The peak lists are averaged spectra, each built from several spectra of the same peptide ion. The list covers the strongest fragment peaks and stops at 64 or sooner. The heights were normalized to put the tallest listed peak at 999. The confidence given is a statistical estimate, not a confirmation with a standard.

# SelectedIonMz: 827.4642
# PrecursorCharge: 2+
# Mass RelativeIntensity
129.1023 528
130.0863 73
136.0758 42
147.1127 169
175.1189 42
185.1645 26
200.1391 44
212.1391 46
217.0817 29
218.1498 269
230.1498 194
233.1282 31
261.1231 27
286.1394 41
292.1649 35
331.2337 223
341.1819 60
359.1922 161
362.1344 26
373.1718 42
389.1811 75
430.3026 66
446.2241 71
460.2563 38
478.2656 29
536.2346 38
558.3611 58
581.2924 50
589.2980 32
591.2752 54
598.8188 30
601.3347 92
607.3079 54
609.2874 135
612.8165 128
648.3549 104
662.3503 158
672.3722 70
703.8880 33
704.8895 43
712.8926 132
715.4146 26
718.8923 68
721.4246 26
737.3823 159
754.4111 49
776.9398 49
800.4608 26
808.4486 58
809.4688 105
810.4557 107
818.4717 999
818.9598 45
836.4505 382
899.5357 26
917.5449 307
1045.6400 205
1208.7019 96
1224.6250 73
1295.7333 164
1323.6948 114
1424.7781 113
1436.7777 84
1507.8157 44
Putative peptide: TKESYKVPYGAVLAK (prob. 99%)
Formula: C77H124N18O22
Residues whose order the peaks leave open: G10-A11
Labelled peaks:
m/z 129.1023: y1-H2O
m/z 130.0863: y1-NH3
m/z 136.0758: imm(Y)
m/z 147.1127: y1
m/z 200.1391: y2-H2O
m/z 212.1391: b2-H2O
m/z 217.0817: int ES
m/z 218.1498: y2
m/z 230.1498: b2
m/z 233.1282: int PY-CO
m/z 261.1231: int PY
m/z 292.1649: int YK
m/z 331.2337: y3
m/z 341.1819: b3-H2O
m/z 359.1922: b3
m/z 389.1811: int PYGA
m/z 430.3026: y4
m/z 446.2241: b4
m/z 478.2656: int SYKV
m/z 558.3611: y6
m/z 581.2924: a5
m/z 591.2752: b5-H2O
m/z 601.3347: int PYGAVL
m/z 609.2874: b5
m/z 612.8165: b11²⁺
m/z 662.3503: b12²⁺
m/z 703.8880: y13-H2O²⁺
m/z 712.8926: y13²⁺
m/z 718.8923: b13²⁺
m/z 721.4246: y7
m/z 737.3823: b6
m/z 754.4111: b14²⁺
m/z 776.9398: y14²⁺
m/z 808.4486: a7
m/z 818.4717: y8
m/z 836.4505: b7
m/z 917.5449: y9
m/z 1045.6400: y10
m/z 1208.7019: y11
m/z 1224.6250: b11
m/z 1295.7333: y12
m/z 1323.6948: b12
m/z 1424.7781: y13
m/z 1436.7777: b13
m/z 1507.8157: b14

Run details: The sample comes from Escherichia coli. The spectra were recorded with HCD fragmentation.